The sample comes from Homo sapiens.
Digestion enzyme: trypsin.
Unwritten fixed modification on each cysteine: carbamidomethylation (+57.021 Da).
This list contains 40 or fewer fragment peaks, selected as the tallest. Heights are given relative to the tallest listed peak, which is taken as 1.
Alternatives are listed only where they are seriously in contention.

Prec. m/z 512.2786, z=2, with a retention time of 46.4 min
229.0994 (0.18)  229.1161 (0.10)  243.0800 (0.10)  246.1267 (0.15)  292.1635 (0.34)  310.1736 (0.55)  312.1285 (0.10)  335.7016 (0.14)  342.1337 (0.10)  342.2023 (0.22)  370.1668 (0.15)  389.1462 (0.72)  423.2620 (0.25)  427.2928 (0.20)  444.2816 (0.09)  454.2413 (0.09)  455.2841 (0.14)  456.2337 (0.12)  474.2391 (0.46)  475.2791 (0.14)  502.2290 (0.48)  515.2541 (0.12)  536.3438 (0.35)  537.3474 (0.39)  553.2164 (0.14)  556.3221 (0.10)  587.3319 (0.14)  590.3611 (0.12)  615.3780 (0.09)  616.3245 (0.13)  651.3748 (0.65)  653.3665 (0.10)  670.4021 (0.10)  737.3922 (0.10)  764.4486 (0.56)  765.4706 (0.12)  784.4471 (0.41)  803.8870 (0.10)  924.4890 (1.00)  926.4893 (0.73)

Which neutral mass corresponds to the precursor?
It is 1022.543 Da, since (m/z − 1.00728) × 2 gives that value.

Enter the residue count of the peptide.
Length: 8 residues.

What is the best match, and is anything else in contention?
VCLDIIYK
Estimated confidence: 0.99

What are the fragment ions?
ion	m/z
y2-H2O	292.1635
y2	310.1736
int(LDI)	342.2023
int(CLD)	389.1462
y3	423.2620
y7-NH3++	454.2413
int(LDII)	455.2841
y4	536.3438
y5	651.3748
y6	764.4486
y7	924.4890

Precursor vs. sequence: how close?
The deviation from the calculated m/z of 512.2808 is -4.3 ppm.

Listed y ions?
y2, y3, y4, y5, y6 and y7.